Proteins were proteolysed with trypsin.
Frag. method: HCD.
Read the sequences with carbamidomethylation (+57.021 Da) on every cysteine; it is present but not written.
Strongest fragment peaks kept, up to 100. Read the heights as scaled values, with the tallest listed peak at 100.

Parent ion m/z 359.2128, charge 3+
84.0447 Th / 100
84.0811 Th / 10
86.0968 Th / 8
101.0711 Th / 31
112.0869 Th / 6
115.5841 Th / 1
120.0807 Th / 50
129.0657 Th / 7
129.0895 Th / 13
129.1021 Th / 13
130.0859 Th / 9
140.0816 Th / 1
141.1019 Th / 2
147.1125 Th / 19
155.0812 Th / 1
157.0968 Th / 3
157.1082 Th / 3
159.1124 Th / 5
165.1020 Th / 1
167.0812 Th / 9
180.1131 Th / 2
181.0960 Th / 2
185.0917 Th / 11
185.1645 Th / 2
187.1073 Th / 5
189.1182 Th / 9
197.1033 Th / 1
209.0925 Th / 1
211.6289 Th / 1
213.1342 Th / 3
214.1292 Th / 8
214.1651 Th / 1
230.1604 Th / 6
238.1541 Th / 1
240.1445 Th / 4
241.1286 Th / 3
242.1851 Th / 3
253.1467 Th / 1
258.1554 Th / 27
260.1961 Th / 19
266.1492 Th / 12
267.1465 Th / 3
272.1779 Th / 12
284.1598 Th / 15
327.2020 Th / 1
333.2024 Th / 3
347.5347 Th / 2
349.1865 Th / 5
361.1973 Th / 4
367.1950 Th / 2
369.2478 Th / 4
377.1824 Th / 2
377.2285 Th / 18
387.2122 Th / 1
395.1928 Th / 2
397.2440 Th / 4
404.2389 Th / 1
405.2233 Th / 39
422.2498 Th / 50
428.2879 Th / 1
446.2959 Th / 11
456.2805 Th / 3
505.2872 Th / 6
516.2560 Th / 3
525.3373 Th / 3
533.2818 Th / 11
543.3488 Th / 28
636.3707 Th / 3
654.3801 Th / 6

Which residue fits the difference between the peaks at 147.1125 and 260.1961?
The residue mass of leucine or isoleucine (L/I) is 113.0841, which matches the gap of 113.0836.

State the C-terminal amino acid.
Lysine [K].

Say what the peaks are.
* 147.1125 = y1 +K
* 260.1961 = y2 +L
* 446.2959 = y4 +SV
* 543.3488 = y5 +P
* 272.1779 = y5++
* 258.1554 = b2 +RT
* 405.2233 = b3 +F
* 533.2818 = b4 +Q
* 267.1465 = b4++
* 129.1021 = y1-H2O
* 130.0859 = y1-NH3
* 242.1851 = y2-H2O
* 428.2879 = y4-H2O
* 525.3373 = y5-H2O
* 654.3801 = y6-NH3
* 327.2020 = y6-H2O++
* 240.1445 = b2-H2O
* 241.1286 = b2-NH3
* 387.2122 = b3-H2O
* 516.2560 = b4-NH3
* 230.1604 = a2
* 377.2285 = a3
* 505.2872 = a4
* 157.0968 = int. PS-CO
* 159.1124 = int. SV-CO
* 167.0812 = int. PS-H2O
* 185.0917 = int. PS
* 187.1073 = int. SV
* 266.1492 = int. PSV-H2O
* 284.1598 = int. PSV
* 377.1824 = int. TFQ
* 397.2440 = int. PSVL
* 84.0447 = immonium Q-NH3
* 84.0811 = immonium K-NH3
* 86.0968 = immonium L/I
* 101.0711 = immonium Q
* 112.0869 = immonium R-NH3
* 120.0807 = immonium F

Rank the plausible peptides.
* RTFQPSVLK 0.99

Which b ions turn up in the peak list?
b2, b3 and b4.